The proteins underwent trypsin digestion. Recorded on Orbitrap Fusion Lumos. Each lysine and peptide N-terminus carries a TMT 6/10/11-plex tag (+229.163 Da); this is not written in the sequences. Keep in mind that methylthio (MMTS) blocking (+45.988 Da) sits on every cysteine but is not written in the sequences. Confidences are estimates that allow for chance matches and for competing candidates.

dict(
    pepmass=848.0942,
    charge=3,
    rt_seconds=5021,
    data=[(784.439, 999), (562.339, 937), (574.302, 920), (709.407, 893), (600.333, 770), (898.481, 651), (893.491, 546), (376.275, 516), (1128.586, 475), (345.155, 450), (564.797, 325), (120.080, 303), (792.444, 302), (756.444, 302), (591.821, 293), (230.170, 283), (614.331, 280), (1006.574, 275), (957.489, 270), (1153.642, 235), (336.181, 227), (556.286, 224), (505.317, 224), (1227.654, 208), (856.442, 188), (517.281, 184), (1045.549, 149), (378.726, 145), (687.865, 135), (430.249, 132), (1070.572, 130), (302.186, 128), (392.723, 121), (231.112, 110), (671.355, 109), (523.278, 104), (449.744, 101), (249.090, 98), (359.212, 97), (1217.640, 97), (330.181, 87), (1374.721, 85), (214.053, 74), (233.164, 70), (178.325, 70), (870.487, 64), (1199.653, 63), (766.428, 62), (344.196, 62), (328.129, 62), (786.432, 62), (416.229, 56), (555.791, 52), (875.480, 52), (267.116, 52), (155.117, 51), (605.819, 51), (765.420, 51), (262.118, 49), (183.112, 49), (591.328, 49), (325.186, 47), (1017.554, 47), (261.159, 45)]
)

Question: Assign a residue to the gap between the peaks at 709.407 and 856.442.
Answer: With a residue mass of 147.035, methionine (M) with oxidation matches the gap of 147.035.

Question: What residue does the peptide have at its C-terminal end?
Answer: The residue is lysine (K).

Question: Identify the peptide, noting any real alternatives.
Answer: EASGPINFT[Phospho]VFLTM[Oxidation]FGEK
Reliability: 99%
Close rivals: none

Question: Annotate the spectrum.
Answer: 120.080 is immonium F, 230.170 is whole tag, 233.164 is internal-FL-CO, 249.090 is internal-TM[Oxidation], 261.159 is internal-FL, 262.118 is internal-NF, 325.186 is internal-PIN, 359.212 is b1, 376.275 is y1, 430.249 is b2, 505.317 is y2, 517.281 is b3, 556.286 is b4-H2O, 562.339 is y3, 574.302 is b4, 671.355 is b5, 709.407 is y4, 756.444 is a6, 766.428 is b6-H2O, 784.439 is b6, 792.444 is y5-CH4SO, 856.442 is y5, 870.487 is a7, 893.491 is y6-CH4SO, 898.481 is b7, 957.489 is y6, 1006.574 is y7-CH4SO, 1017.554 is a8, 1045.549 is b8, 1070.572 is y7, 1128.586 is b9-H3PO4, 1153.642 is y8-CH4SO, 1217.640 is y8, 1227.654 is b10-H3PO4, 1374.721 is b11-H3PO4

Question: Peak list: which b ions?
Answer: b1, b2, b3, b4, b5, b6, b7 and b8.